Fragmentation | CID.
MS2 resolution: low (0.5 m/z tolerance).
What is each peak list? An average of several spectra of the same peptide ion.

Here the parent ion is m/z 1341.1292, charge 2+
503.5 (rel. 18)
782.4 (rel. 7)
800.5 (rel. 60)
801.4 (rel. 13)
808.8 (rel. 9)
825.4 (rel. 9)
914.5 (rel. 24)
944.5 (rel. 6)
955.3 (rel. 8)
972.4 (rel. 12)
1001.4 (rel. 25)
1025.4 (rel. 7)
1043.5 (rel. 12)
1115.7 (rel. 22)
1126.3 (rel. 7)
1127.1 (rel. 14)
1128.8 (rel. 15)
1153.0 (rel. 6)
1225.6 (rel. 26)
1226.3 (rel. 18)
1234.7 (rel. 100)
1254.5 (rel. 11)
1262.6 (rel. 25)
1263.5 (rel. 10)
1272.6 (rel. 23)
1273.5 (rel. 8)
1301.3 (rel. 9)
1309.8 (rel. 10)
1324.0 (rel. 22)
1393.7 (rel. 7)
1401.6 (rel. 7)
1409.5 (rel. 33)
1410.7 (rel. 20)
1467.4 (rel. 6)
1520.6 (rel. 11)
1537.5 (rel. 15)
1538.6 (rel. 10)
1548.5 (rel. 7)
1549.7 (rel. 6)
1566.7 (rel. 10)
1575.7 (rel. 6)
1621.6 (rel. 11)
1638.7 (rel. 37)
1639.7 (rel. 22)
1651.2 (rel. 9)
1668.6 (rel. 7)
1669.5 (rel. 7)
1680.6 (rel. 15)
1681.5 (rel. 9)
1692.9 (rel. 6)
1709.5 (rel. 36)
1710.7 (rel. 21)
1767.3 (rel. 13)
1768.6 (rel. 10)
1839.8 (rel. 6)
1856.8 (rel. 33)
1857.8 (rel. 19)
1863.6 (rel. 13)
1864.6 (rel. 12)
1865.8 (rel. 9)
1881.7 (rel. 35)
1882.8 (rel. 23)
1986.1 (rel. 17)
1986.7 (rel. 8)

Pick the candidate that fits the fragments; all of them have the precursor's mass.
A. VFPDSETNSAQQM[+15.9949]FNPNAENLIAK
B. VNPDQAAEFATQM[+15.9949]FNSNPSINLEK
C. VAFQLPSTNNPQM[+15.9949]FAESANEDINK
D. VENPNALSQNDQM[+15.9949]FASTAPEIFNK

Answer: B
The counts of b and y ions that match are 0 for A, 22 for B, 0 for C and 4 for D.

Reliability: 99%
Marked peaks: 1234.7 -> y22++, 800.5 -> y7, 1638.7 -> y14, 1709.5 -> y15, 1881.7 -> b17, 1409.5 -> y12, 1856.8 -> y16, 1225.6 -> y22-H2O++, 1262.6 -> y11, 1001.4 -> y9, 914.5 -> y8, 1272.6 -> b12, 1882.8 -> b17 isotope, 1115.7 -> y10, 1639.7 -> y14 isotope, 1710.7 -> y15 isotope, 1410.7 -> y12 isotope, 1857.8 -> y16 isotope, 1986.1 -> y17, 1128.8 -> y20++, 1537.5 -> y13, 1680.6 -> b15, 1863.6 -> b17-H2O, 801.4 -> y7 isotope, 972.4 -> b9, 1043.5 -> b10, 1864.6 -> b17-H2O isotope, 1254.5 -> b12-H2O, 1621.6 -> y14-NH3, 1520.6 -> y13-NH3, 1566.7 -> b14, 1538.6 -> y13 isotope, 1263.5 -> y11 isotope, 825.4 -> b8, 1681.5 -> b15 isotope, 1273.5 -> b12 isotope, 955.3 -> b9-NH3, 782.4 -> y7-H2O, 1126.3 -> b11-H2O, 1401.6 -> b13-H2O, 1025.4 -> b10-H2O, 1548.5 -> b14-H2O, 944.5 -> a9, 1839.8 -> y16-NH3, 1692.9 -> y15-NH3